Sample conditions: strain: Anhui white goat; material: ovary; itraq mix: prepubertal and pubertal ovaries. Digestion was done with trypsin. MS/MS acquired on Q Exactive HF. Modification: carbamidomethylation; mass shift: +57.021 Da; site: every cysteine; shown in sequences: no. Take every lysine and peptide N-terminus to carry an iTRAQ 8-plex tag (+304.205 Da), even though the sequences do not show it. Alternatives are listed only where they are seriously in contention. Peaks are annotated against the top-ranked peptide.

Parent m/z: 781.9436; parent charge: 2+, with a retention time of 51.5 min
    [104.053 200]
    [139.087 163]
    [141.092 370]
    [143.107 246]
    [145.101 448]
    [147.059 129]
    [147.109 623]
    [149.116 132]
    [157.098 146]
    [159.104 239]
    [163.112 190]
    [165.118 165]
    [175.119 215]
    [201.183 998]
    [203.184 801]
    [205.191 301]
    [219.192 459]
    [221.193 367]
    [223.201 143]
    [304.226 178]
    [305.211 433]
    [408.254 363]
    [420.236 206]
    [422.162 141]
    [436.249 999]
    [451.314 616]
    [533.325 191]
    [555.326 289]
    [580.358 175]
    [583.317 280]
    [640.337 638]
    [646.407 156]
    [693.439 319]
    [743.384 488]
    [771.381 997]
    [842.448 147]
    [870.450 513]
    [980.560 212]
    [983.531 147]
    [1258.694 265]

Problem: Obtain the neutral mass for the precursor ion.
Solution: The calculation (m/z − 1.00728) × 2 returns 1561.873 Da.

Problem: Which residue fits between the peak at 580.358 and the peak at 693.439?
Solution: They sit 113.081 apart, and that matches leucine or isoleucine (L/I) (residue mass 113.084).

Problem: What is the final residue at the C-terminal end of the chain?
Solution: K = lysine.

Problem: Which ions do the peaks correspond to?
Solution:
b1 436.249
b4 771.381
b3 640.337
y1 451.314
b5 870.450
a4 743.384
whole tag 305.211
a1 408.254
y3 693.439
a2 555.326
b2 583.317
y6 980.560
immonium M 104.053
y2 580.358
a5 842.448
b6 983.531

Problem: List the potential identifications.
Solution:
  MFGMVLEK | very strong

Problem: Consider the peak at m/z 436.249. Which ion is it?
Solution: m/z 436.249 corresponds to b1, i.e. the first residue (M), charge 1+.

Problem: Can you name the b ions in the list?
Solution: b1, b2, b3, b4, b5 and b6.

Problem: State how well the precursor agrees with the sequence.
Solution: Referenced to the computed m/z of 781.9484, the error is -6.1 ppm.